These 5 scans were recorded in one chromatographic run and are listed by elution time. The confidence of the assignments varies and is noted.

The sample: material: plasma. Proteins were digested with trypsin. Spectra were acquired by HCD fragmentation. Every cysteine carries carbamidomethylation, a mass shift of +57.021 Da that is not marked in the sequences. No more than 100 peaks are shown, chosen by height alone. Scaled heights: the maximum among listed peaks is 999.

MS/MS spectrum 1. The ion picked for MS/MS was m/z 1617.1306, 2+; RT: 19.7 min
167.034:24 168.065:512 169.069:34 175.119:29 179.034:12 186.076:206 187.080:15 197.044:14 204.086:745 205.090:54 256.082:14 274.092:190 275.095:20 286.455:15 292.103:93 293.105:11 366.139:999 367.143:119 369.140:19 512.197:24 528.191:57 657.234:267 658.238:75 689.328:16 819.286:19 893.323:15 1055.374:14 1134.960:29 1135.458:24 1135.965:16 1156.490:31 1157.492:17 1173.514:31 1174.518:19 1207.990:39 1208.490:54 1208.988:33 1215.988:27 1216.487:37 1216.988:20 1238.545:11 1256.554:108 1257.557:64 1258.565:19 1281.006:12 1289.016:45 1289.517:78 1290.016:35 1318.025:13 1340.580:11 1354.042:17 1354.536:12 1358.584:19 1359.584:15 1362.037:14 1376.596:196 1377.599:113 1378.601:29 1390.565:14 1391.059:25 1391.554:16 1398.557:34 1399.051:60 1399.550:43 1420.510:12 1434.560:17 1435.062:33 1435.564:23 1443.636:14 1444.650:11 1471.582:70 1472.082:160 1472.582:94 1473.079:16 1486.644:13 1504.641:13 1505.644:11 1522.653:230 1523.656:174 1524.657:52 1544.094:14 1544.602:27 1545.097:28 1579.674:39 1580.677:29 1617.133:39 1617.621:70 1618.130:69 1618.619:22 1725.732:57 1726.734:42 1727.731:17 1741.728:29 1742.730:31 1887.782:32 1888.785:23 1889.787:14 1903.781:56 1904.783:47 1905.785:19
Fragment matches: -
Possible peptides: no reliable match
Neutral mass: 3232.247 Da

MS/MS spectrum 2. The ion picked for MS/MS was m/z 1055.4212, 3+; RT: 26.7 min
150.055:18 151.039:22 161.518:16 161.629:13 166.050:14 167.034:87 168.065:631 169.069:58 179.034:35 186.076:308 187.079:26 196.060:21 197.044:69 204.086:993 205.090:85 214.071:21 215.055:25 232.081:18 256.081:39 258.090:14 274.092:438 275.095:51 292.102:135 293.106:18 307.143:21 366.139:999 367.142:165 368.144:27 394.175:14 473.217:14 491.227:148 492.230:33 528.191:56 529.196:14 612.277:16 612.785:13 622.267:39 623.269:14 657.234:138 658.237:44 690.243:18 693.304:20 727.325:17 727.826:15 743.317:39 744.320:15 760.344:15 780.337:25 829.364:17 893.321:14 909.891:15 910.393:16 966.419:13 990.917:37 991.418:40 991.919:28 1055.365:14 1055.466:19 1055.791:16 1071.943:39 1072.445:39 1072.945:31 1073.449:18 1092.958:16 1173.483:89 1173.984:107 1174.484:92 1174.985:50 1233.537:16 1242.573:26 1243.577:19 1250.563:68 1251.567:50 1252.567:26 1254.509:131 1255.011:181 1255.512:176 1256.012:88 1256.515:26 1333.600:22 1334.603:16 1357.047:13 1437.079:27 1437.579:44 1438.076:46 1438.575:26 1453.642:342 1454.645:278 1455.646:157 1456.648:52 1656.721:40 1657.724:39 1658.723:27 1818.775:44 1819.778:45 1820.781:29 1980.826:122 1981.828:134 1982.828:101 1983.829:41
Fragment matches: 366.139 -> HexHexNAc, 204.086 -> HexNAc, 168.065 -> HexNAc-2H2O, 274.092 -> NeuAc-H2O, 1453.642 -> Y1+, 186.076 -> HexNAc-H2O, 1454.645 -> Y1+ isotope, 367.142 -> HexHexNAc isotope, 1455.646 -> Y1+ 2nd isotope, 491.227 -> y4+, 657.234 -> HexHexNAcNeuAc, 292.102 -> NeuAc, 1981.828 -> Y4+ isotope, 1980.826 -> Y4+, 1982.828 -> Y4+ 2nd isotope, 205.090 -> HexNAc isotope, 1250.563 -> Y0+, 169.069 -> HexNAc-2H2O isotope, 528.191 -> Hex2HexNAc, 1456.648 -> Y1+ 3rd isotope, 275.095 -> NeuAc-H2O isotope, 1251.567 -> Y0+ isotope, 1819.778 -> Y3+ isotope, 1818.775 -> Y3+, 658.237 -> HexHexNAcNeuAc isotope, 1983.829 -> Y4+ 3rd isotope, 1656.721 -> Y2+, 991.418 -> Y4++ isotope, 1072.445 -> Y5++ isotope, 1657.724 -> Y2+ isotope, 1071.943 -> Y5++, 622.267 -> y5+, 743.317 -> b7-NH3+, 990.917 -> Y4++, 492.230 -> y4+ isotope, 1072.945 -> Y5++ 2nd isotope, 1820.781 -> Y3+ 2nd isotope, 991.919 -> Y4++ 2nd isotope, 368.144 -> HexHexNAc 2nd isotope, 1658.723 -> Y2+ 2nd isotope, 1252.567 -> Y0+ 2nd isotope, 187.079 -> HexNAc-H2O isotope, 780.337 -> y7+, 307.143 -> y2+, 693.304 -> y6+, 1073.449 -> Y5++ 3rd isotope, 293.106 -> NeuAc isotope, 727.325 -> Y1++, 910.393 -> Y3++ isotope, 612.277 -> b6-NH3+, 744.320 -> b7-NH3+ isotope, 909.891 -> Y3++, 760.344 -> b7+, 727.826 -> Y1++ isotope, 394.175 -> y3+, 473.217 -> y4-H2O+, 529.196 -> Hex2HexNAc isotope, 623.269 -> y5+ isotope, 966.419 -> y8+
Possible peptides:
* LGN[+1913.6770]WSAMPSCK (prob. 0.90)
Explained intensity: 79%
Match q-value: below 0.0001
Neutral mass: 3163.242 Da
Stretches of unproven order: L1-N3, C10-K11

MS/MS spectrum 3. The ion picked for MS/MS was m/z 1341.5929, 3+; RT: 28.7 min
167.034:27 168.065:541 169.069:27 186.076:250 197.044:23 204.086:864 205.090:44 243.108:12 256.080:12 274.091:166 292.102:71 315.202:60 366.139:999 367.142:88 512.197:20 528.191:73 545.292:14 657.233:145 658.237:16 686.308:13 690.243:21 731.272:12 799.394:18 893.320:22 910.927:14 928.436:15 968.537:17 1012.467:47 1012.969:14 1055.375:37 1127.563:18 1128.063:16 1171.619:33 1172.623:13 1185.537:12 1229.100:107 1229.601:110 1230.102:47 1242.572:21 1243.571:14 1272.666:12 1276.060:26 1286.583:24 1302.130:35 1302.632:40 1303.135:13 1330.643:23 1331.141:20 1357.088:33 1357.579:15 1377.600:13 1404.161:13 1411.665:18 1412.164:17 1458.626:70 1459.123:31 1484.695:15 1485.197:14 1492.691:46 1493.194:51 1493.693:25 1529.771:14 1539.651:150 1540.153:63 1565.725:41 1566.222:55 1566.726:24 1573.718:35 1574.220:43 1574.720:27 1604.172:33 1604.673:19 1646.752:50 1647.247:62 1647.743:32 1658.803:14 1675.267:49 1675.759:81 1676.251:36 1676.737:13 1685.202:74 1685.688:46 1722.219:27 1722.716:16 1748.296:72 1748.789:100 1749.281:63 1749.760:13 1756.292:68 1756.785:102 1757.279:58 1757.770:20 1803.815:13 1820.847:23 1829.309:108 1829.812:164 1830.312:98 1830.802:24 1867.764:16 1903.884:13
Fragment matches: 366.139 -> HexHexNAc, 204.086 -> HexNAc, 168.065 -> HexNAc-2H2O, 186.076 -> HexNAc-H2O, 1229.601 -> Y1++ isotope, 1229.100 -> Y1++, 367.142 -> HexHexNAc isotope, 528.191 -> Hex2HexNAc, 315.202 -> y3+, 1493.194 -> Y4++ isotope, 1230.102 -> Y1++ 2nd isotope, 1492.691 -> Y4++, 205.090 -> HexNAc isotope, 1574.220 -> Y5++ isotope, 1302.632 -> Y1+Fuc++ isotope, 1302.130 -> Y1+Fuc++, 1573.718 -> Y5++, 169.069 -> HexNAc-2H2O isotope, 1574.720 -> Y5++ 2nd isotope, 1493.693 -> Y4++ 2nd isotope, 1286.583 -> b13+, 1330.643 -> Y2++, 512.197 -> HexHexNAcFuc, 1331.141 -> Y2++ isotope, 799.394 -> b8+, 1127.563 -> Y0++, 1411.665 -> Y3++, 1412.164 -> Y3++ isotope, 968.537 -> y9+, 1128.063 -> Y0++ isotope, 928.436 -> b9+, 545.292 -> y5+, 686.308 -> b7+, 1303.135 -> Y1+Fuc++ 2nd isotope, 243.108 -> internal NQ, 1185.537 -> b12+
Possible peptides:
* ADGTVNQIEGEATPVNLTEPAK plus an N-glycan near 1769 Da; its composition is open (prob. 0.90)
Neutral mass: 4021.757 Da

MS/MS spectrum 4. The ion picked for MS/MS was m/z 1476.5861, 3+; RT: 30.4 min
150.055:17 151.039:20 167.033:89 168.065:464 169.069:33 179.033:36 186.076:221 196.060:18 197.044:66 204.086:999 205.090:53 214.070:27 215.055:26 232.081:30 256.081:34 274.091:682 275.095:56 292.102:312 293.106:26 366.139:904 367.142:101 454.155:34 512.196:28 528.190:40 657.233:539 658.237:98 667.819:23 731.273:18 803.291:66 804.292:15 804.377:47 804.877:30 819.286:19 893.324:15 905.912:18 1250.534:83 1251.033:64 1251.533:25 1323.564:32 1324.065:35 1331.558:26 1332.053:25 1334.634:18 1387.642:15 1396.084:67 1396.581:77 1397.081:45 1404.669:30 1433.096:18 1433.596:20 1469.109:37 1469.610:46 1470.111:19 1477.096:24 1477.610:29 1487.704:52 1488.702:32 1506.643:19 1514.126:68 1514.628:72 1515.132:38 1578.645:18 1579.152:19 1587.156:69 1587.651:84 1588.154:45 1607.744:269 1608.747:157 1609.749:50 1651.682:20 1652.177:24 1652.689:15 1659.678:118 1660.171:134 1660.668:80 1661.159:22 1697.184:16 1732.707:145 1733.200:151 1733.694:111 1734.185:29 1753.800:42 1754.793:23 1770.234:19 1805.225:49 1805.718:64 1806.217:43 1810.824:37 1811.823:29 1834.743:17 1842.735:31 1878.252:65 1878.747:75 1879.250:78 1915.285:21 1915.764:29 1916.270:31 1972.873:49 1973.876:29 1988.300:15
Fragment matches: -
Possible peptides: unassigned
Neutral mass: 4426.736 Da

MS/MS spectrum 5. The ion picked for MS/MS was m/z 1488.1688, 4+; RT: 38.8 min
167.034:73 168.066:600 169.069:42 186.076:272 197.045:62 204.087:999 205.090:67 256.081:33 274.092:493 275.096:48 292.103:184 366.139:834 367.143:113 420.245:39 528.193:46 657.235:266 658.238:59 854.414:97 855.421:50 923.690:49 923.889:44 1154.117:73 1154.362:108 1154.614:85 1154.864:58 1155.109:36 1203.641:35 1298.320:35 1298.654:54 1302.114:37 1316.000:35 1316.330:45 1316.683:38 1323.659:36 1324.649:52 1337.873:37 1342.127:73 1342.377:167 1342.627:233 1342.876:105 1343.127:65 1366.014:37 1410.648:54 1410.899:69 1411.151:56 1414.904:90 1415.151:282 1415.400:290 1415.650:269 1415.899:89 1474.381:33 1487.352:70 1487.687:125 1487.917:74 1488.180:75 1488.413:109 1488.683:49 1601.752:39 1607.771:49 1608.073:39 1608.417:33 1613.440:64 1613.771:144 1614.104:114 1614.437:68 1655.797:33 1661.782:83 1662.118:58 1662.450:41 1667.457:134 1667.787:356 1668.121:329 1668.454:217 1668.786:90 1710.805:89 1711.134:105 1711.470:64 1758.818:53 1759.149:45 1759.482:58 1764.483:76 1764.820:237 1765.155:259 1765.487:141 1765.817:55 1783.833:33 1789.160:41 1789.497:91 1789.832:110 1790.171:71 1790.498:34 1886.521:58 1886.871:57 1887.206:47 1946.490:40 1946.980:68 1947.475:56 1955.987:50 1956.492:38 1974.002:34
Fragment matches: -
Possible peptides: unassigned
Neutral mass: 5948.646 Da